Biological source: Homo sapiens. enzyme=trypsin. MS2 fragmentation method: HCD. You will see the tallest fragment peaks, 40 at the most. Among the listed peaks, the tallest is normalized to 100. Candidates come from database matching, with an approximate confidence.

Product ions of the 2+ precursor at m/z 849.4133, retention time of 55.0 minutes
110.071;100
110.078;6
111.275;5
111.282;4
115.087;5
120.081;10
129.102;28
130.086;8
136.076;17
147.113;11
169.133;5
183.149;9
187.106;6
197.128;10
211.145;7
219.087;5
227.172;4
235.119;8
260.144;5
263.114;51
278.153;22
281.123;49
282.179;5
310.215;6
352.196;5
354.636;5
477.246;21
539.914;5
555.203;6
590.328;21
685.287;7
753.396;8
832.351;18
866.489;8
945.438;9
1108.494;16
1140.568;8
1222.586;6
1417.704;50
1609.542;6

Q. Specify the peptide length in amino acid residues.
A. A total of 13 residues.

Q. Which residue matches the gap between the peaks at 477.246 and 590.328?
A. The gap equals 113.082 and corresponds to leucine or isoleucine (L/I), which has a residue mass of 113.084.

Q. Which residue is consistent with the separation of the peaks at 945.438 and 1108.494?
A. A residue mass of 163.063, that of tyrosine (Y), matches the observed gap of 163.056.

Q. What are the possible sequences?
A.
* (ac)-THPVLYLFYEDMK (prob. 99%)

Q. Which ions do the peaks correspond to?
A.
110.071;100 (imm. H)
110.078;6 (none)
111.275;5 (none)
111.282;4 (none)
115.087;5 (none)
120.081;10 (imm. F)
129.102;28 (y1-H2O)
130.086;8 (y1-NH3)
136.076;17 (imm. Y)
147.113;11 (y1)
169.133;5 (int PV-CO)
183.149;9 (none)
187.106;6 (none)
197.128;10 (int PV)
211.145;7 (none)
219.087;5 (none)
227.172;4 (none)
235.119;8 (int HP)
260.144;5 (y2-H2O)
263.114;51 (b2-H2O)
278.153;22 (y2)
281.123;49 (b2)
282.179;5 (none)
310.215;6 (int PVL)
352.196;5 (none)
354.636;5 (none)
477.246;21 (b4)
539.914;5 (none)
555.203;6 (none)
590.328;21 (b5)
685.287;7 (y5)
753.396;8 (b6)
832.351;18 (y6)
866.489;8 (b7)
945.438;9 (y7)
1108.494;16 (y8)
1140.568;8 (none)
1222.586;6 (none)
1417.704;50 (y11)
1609.542;6 (none)

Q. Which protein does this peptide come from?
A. Sulfotransferase 1A1 (SULT1A1, P50225), residues 185 to 197; number of other genes with the same peptide: 3.

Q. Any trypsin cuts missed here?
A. No missed sites.